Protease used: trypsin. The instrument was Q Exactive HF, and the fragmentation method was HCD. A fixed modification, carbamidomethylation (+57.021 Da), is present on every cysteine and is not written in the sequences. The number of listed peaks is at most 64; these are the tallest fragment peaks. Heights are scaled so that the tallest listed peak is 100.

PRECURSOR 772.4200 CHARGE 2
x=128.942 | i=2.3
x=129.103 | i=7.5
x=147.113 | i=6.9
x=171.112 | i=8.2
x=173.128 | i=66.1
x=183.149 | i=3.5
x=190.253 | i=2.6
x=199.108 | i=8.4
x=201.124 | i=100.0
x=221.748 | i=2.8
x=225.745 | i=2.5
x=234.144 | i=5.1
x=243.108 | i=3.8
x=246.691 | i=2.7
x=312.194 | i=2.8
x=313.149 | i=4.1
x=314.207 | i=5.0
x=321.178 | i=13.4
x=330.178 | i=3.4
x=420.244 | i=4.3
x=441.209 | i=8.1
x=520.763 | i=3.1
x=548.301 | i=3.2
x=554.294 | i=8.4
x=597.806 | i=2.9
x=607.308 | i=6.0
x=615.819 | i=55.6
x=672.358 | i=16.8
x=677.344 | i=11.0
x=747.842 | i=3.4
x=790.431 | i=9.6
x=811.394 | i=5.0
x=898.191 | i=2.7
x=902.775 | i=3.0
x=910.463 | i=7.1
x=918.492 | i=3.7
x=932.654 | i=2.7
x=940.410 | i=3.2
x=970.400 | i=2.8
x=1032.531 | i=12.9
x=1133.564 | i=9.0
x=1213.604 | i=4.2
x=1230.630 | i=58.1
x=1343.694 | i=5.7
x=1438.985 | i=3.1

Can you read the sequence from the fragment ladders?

With m/z 772.4200 and charge 2+, the precursor has a neutral mass of 1542.825 Da.

y-ion ladder, read starting at the C-terminus, from H2O plus a proton (19.018):
y1 147.113: +128.095 = K
y2 234.144: +87.031 = S
y3 321.178: +87.034 = S
y4 420.244: +99.066 = V
y5 548.301: +128.057 = Q
y6 677.344: +129.043 = E
y7 790.431: +113.087 = L/I
y8 918.492: +128.061 = Q
y9 1032.531: +114.039 = N
y10 1133.564: +101.033 = T
y11 1230.630: +97.066 = P
Gap between the last y ion and the whole peptide (MH+): 313.20 = unidentified residues

b fragments, read from the N-terminus, starting with one proton (1.007):
b2 201.124: +200.117 = maybe L/I + S, or T + V; order not shown
b3 314.207: +113.083 = L/I

Combined: (200.117 Da)LPTNQLEQVSSK. These steps give only the mass of each gap. Read L as L or I.

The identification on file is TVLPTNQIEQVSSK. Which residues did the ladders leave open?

TV accounts for the 200.117 gap (calc. 200.116).
Its calculated mass is 1542.825 Da, and the precursor gives 1542.825.

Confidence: 99%
Fragment ions: y1-H2O (129.103); y1 (147.113); internal-PT-CO (171.112); a2 (173.128); internal-PT (199.108); b2 (201.124); y2 (234.144); internal-NQ (243.108); internal-LPT (312.194); internal-PTN (313.149); b3 (314.207); y3 (321.178); y4 (420.244); internal-PTNQ (441.209); y5 (548.301); internal-PTNQI (554.294); y11-NH3++ (607.308); y11++ (615.819); y12++ (672.358); y6 (677.344); y7 (790.431); y8 (918.492); y9 (1032.531); y10 (1133.564); y11-NH3 (1213.604); y11 (1230.630); y12 (1343.694)